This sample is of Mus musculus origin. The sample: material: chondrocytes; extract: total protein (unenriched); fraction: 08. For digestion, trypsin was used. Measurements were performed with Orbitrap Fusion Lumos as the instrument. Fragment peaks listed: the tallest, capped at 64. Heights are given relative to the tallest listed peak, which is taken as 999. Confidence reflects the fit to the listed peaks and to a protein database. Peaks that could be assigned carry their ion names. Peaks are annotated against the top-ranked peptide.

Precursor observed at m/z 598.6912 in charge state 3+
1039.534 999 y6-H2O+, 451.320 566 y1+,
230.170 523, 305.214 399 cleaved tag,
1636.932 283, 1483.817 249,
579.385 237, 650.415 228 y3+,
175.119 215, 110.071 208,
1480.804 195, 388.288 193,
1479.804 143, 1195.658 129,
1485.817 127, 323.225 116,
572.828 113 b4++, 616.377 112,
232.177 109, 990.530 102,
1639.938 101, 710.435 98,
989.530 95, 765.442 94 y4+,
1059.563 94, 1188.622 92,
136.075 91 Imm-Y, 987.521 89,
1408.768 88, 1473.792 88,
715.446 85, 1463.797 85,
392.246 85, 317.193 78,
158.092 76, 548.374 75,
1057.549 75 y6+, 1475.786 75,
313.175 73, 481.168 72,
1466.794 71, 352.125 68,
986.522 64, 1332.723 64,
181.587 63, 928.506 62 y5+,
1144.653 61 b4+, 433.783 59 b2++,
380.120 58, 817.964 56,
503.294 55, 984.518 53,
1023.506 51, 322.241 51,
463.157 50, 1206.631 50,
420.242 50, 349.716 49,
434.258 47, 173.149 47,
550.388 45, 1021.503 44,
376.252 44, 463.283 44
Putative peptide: [TMTpro]-K[TMTpro]EYDAQK[TMTpro] - secure
Formula: C62[13C]21H135N13[15N]6O23
Calculated monoisotopic mass: 1793.0505 Da
Share of listed intensity explained: 33%
Bond coverage: 5 of 6
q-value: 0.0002
Protein's organism: Mus musculus
Observed mass: 1793.052 Da
Stretches of unproven order: A5-Q6